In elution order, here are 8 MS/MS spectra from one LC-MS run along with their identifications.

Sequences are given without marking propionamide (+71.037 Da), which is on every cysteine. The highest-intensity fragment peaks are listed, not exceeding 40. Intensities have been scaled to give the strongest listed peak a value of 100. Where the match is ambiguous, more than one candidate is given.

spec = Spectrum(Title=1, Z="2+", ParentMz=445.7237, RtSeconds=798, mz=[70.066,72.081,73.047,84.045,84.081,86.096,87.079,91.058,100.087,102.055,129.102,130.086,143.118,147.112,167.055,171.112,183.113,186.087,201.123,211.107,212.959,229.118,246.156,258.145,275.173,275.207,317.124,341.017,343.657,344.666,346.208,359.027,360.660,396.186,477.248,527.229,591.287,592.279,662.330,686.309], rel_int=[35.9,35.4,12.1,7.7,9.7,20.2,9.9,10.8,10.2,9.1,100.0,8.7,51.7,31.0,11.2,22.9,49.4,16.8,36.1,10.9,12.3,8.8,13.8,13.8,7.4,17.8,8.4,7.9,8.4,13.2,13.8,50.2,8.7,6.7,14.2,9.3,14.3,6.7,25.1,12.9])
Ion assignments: 147.112: y(1); 275.173: y(2); 346.208: y(3); 477.248: y(4); 591.287: y(5); 662.330: y(6); 229.118: b(2); 129.102: y(1)-H2O; 130.086: y(1)-NH3; 258.145: y(2)-NH3; 211.107: b(2)-H2O; 396.186: b(4)-H2O; 527.229: b(5)-H2O; 102.055: a(1); 201.123: a(2); 72.081: Imm-V; 84.045: Imm-E-H2O; 84.081: Imm-K-NH3
Candidate sequences:
1. EVANMAQK, probability 99%
PTMs: none; Observed mass: 889.433 Da; Stretches of unproven order: E1-V2

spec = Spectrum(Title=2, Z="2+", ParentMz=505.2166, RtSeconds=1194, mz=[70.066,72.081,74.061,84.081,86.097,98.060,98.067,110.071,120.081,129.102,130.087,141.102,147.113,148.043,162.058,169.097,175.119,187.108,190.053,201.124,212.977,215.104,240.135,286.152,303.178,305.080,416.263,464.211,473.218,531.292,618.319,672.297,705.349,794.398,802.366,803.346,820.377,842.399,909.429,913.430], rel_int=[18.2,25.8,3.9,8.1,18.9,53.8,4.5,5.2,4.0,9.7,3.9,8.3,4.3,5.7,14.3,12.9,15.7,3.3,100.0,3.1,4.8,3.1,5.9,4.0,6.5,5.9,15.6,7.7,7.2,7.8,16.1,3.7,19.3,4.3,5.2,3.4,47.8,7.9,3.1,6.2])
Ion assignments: 175.119: y(1); 303.178: y(2); 416.263: y(3); 531.292: y(4); 618.319: y(5); 705.349: y(6); 820.377: y(7); 190.053: b(1); 305.080: b(2); 286.152: y(2)-NH3; 802.366: y(7)-H2O; 803.346: y(7)-NH3; 162.058: a(1); 473.218: parent-CH4SO^2+; 86.097: Imm-L/I
Candidate sequences:
1. [+42.0106]-M[+15.9949]DSSDIQR, probability 99%
PTMs: acetylation on the N-terminus and oxidation on M1; Observed mass: 1008.419 Da; Stretches of unproven order: none

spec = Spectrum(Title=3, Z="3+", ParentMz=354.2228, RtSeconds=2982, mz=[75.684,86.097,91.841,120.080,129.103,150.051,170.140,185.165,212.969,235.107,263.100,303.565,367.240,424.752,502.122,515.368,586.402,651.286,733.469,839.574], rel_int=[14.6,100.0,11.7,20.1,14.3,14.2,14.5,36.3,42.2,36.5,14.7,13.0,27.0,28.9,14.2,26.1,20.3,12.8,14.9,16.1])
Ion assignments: 515.368: y(4); 586.402: y(5); 733.469: y(6); 367.240: y(6)^2+; 424.752: y(7)^2+; 185.165: a(2); 235.107: int. DF-CO; 263.100: int. DF; 86.097: Imm-L/I; 120.080: Imm-F
Candidate sequences:
1. VIDFAVKIR, probability 99%
PTMs: none; Observed mass: 1059.647 Da; Stretches of unproven order: V1-I2, V6-R9

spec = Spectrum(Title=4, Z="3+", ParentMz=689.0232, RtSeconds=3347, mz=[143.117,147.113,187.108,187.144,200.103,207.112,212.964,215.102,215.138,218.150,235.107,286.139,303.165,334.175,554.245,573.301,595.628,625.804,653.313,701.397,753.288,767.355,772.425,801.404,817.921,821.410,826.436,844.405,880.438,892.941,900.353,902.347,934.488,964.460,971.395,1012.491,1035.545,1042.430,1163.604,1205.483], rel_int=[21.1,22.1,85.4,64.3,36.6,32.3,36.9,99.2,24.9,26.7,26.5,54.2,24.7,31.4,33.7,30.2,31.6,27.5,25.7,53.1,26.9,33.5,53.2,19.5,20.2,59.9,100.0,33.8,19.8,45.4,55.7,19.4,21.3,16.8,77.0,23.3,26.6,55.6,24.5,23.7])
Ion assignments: 147.113: y(1); 218.150: y(2); 701.397: y(7); 772.425: y(8); 826.436: y(16)^2+; 215.102: b(2); 286.139: b(3); 817.921: y(16)-NH3^2+; 187.108: a(2); 554.245: int. PPETE; 653.313: int. PPETEV
Candidate sequences:
1. DVAQPPETEVNLANNAALAK, probability 90%
PTMs: none; Observed mass: 2064.048 Da; Stretches of unproven order: D1-V2, P5-L12, N14-L18

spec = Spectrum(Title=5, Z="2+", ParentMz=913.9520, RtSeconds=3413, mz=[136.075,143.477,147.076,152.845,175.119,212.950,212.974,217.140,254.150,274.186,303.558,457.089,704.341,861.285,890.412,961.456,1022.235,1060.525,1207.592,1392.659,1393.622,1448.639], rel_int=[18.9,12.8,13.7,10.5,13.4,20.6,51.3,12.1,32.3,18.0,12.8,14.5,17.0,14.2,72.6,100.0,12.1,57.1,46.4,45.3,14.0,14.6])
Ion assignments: 175.119: y(1); 274.186: y(2); 890.412: y(8); 961.456: y(9); 1060.525: y(10); 1207.592: y(11); 1392.659: y(13); 254.150: b(3)-H2O; 136.075: Imm-Y
Candidate sequences:
1. ASIYGQFVAGETAEEVR, probability 90%
PTMs: none; Observed mass: 1825.889 Da; Stretches of unproven order: A1-Y4, G5-Q6, G10-E15

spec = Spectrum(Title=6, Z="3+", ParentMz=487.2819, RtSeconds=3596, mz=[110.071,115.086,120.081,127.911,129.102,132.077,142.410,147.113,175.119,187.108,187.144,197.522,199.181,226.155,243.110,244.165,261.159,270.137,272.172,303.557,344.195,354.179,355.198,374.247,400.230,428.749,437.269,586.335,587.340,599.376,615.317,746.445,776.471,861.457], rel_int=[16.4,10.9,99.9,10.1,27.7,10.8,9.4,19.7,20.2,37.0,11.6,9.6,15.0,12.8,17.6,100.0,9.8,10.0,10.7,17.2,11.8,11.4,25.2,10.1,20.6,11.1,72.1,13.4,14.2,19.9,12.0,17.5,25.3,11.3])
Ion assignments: 147.113: y(1); 244.165: y(2); 187.108: y(3)^2+; 599.376: y(5); 746.445: y(6); 243.110: b(2); 861.457: b(7); 129.102: y(1)-H2O; 226.155: y(2)-H2O; 355.198: y(3)-H2O; 354.179: b(3)-NH3; 261.159: int. FI; 344.195: int. PFV; 120.081: Imm-F
Candidate sequences:
1. NQKPFVFILEPK, probability 99%
PTMs: none; Observed mass: 1458.824 Da; Stretches of unproven order: N1-Q2, K3-V6

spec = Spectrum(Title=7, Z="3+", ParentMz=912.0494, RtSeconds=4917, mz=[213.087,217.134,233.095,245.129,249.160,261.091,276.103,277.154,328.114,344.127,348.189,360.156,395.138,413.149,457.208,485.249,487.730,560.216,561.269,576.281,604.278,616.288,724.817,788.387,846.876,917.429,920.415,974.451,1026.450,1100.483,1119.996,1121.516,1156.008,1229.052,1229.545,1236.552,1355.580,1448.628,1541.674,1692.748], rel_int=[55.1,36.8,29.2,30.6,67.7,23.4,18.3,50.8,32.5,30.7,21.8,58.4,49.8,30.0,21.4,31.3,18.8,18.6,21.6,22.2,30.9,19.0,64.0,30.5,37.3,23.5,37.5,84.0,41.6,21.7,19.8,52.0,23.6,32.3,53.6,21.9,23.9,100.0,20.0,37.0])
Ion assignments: 348.189: y(3); 485.249: y(4); 616.288: y(5); 974.451: y(8); 487.730: y(8)^2+; 1121.516: y(9); 561.269: y(9)^2+; 1236.552: y(10); 1448.628: y(12); 724.817: y(12)^2+; 1692.748: y(14); 846.876: y(14)^2+; 920.415: y(15)^2+; 1026.450: y(17)^2+; 261.091: b(2); 344.127: b(3)-H2O; 233.095: a(2); 213.087: int. PD; 217.134: int. FP-CO; 245.129: int. FP; 276.103: int. TC; 328.114: int. PDD; 360.156: int. FPD; 457.208: int. PDFP; 604.278: int. PDFPF
Candidate sequences:
1. EMTCFPDFPFPDDFPNFMHNSK, probability 99%
PTMs: only the fixed ones; Observed mass: 2733.126 Da; Stretches of unproven order: E1-M2, T3-F5, P6-D7, P9-F10, P11-D12, P15-F17, N20-K22

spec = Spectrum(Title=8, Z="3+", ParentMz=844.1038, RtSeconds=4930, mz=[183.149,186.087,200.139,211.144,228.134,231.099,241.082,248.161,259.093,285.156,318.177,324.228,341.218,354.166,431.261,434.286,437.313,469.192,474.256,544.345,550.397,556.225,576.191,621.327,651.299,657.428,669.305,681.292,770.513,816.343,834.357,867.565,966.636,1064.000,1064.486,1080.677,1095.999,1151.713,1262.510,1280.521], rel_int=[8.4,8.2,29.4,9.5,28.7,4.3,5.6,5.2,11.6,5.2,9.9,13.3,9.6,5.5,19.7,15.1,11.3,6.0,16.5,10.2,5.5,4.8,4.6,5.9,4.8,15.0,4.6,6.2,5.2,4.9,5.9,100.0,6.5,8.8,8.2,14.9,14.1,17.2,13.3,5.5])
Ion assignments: 318.177: y(3); 431.261: y(4); 544.345: y(5); 657.428: y(6); 770.513: y(7); 867.565: y(8); 434.286: y(8)^2+; 966.636: y(9); 1080.677: y(10); 1151.713: y(11); 259.093: b(2); 834.357: b(7); 1280.521: b(11); 241.082: b(2)-H2O; 354.166: b(3)-H2O; 469.192: b(4)-H2O; 556.225: b(5)-H2O; 669.305: b(6)-H2O; 816.343: b(7)-H2O; 1262.510: b(11)-H2O; 231.099: a(2); 183.149: int. PI-CO; 186.087: int. AN; 211.144: int. PI; 285.156: int. VAN; 324.228: int. PIL; 437.313: int. PILI; 550.397: int. PILIL
Candidate sequences:
1. EELDSLM[+15.9949]TDETVANVPILILGNK, probability 99%
PTMs: oxidation on M7; Observed mass: 2529.290 Da; Stretches of unproven order: L3-M7, T8-T11, G21-K23

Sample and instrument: Sample organism: Bos taurus. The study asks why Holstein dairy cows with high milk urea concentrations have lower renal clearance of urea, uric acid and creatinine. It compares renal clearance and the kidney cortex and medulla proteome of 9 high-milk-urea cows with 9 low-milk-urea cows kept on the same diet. Sample conditions: strain: German Holstein; material: kidney cortex and medulla; medium: total mixed ration, 15% crude protein. The sample was digested using trypsin. For these measurements the instrument was Q Exactive HF.